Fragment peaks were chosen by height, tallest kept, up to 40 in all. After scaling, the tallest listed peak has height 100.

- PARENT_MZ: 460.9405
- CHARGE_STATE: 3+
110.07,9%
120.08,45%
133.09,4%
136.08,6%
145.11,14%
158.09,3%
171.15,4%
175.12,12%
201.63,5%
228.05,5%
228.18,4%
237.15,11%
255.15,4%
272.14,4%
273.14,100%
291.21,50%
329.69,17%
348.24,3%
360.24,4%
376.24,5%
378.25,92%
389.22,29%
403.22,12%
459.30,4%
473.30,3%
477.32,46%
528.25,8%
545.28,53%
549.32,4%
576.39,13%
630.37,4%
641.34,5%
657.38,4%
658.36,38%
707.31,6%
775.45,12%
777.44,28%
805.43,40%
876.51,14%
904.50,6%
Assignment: (itraq4)-REDLFVVSK(itraq4)
Assignment confidence: very high
Mods: an iTRAQ 4-plex tag on the N-terminus and an iTRAQ 4-plex tag on K9 | Explained intensity: 81% | Protein: 1,5-anhydro-D-fructose reductase (Akr1e2, Q9DCT1) | Residues: 61-69 | Protein's organism: Mus musculus | Order not fixed by the main ion series: R1-D3
Fragment assignments:
273.14	b3^2
378.25	y2
545.28	b3
291.21	y1
477.32	y3
120.08	Imm-F
805.43	b5
658.36	b4
777.44	a5
329.69	b4^2
876.51	a6
145.11	cleaved tag
576.39	y4
403.22	b5^2
528.25	b3-NH3
904.50	b6
641.34	b4-NH3
360.24	y2-H2O
459.30	y3-H2O
630.37	a4

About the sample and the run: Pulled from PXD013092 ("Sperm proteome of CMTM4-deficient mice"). Sample species: Mus musculus. Sample conditions: material: sperm; itraq mix: Cmtm4 knockout and wild type. The proteins underwent trypsin digestion. Which instrument? Q Exactive.